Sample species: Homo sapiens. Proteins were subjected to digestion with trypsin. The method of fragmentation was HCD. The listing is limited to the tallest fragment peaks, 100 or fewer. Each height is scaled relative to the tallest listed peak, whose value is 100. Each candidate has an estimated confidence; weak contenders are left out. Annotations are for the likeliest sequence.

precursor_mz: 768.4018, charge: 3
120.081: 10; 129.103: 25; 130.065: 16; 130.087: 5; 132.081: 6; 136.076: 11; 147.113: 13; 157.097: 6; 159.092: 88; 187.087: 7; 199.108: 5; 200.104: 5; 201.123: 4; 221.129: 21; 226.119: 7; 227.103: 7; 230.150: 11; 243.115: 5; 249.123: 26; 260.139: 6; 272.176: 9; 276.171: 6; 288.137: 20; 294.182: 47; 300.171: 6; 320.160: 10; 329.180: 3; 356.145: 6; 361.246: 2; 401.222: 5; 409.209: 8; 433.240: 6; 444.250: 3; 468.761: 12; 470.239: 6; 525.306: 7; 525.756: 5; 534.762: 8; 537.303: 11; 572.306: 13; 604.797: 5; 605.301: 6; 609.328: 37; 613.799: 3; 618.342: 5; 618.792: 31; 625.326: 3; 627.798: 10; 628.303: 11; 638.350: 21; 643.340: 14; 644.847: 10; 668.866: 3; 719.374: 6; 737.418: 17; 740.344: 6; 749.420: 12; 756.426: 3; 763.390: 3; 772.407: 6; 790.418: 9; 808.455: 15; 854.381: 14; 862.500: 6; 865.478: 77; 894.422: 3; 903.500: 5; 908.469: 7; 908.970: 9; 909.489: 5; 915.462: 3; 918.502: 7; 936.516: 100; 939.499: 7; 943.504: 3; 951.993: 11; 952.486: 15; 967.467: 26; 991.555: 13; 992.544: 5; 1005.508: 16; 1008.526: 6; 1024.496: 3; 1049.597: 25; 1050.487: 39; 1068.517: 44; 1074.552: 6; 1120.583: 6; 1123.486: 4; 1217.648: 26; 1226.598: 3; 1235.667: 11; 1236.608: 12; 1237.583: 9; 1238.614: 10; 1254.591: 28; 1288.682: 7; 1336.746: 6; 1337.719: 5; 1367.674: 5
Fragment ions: 936.52 y9, 159.09 imm(W), 865.48 y8, 294.18 y2, 1068.52 b10, 618.79 b11-H2O(2+), 1254.59 b11, 967.47 b9, 129.10 a2, 1049.60 y10, 638.35 y5, 288.14 b3, 737.42 y6, 1005.51 b19(2+), 808.46 y7, 854.38 b8, 147.11 y1, 468.76 y9(2+), 951.99 y17(2+), 230.15 TK internal, 628.30 b11(2+) M+1, 537.30 y4, 1235.67 y11, 120.08 imm(F), 627.80 b11(2+), 272.18 WI-CO internal, 908.97 y16(2+) M+1, 534.76 b10(2+), 409.21 y3, 525.31 y10(2+), 908.47 y16(2+), 918.50 y9-H2O, 260.14 a3, 433.24 y8(2+), 300.17 WI internal, 470.24 b5-H2O, 276.17 y2-H2O, 157.10 b2, 740.34 b7, 1008.53 y18(2+), 525.76 b10-H2O(2+), 130.09 y1-NH3, 401.22 b4, 1367.67 b12, 618.34 y11(2+), 200.10 AGA internal, 201.12 LS internal, 329.18 NIT internal, 668.87 y12(2+), 1226.60 a11
Best hit: GVMLSHDNITWIAGAVTKDFK
P(correct): 99%
Competing matches: nothing close
Elemental formula: C104H163N27O30S | Monoisotopic mass: 2302.1780 Da | Precursor mass error: +2.4 ppm | Explained intensity: 64% | Cleavages seen: 18 of 20 | Protein: Long-chain-fatty-acid--CoA ligase ACSBG2 (ACSBG2, Q5FVE4) | Observed mass: 2302.184 Da | Stretches of unproven order: G1-V2, H6-D7